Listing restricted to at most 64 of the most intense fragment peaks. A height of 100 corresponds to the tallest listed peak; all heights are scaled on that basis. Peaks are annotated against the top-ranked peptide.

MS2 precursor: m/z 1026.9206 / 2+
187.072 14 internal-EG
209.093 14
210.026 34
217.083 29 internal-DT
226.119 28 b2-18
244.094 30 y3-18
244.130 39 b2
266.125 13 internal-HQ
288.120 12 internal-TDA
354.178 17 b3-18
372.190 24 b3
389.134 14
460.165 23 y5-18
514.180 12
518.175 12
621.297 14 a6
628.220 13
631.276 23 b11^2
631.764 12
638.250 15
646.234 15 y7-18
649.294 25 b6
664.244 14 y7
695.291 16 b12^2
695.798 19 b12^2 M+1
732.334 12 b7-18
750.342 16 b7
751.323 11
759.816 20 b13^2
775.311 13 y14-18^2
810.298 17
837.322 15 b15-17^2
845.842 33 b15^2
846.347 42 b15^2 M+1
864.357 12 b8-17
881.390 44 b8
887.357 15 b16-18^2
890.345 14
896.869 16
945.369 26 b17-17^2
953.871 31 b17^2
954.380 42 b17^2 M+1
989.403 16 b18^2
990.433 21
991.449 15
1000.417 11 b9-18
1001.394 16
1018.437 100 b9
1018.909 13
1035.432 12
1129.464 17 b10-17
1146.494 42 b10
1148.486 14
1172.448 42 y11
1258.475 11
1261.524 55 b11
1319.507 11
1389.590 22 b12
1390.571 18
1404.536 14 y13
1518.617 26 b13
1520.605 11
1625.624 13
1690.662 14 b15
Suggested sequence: KDQGGYTMHQDQEGDTDAG [firm, 99%]
PTMs: none; Chemical formula: C81H121N25O36S; Calculated mass: 2051.8127 Da; Precursor error: +6.8 ppm; Explained intensity: 75%; From protein: Microtubule-associated protein tau (MAPT, P10636); Protein positions: 24-42; Taxon: Homo sapiens; Peptide ends: one end was not made by the enzyme

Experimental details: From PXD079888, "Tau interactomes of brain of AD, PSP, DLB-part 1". The sample is from Homo sapiens. Conditions of this sample: material: postmortem brain; clinical group: dementia with Lewy bodies; treatment: pull-down with T18 anti-misfolded tau antibody. Digestion: trypsin. Instrument and fragmentation method: Q Exactive, HCD.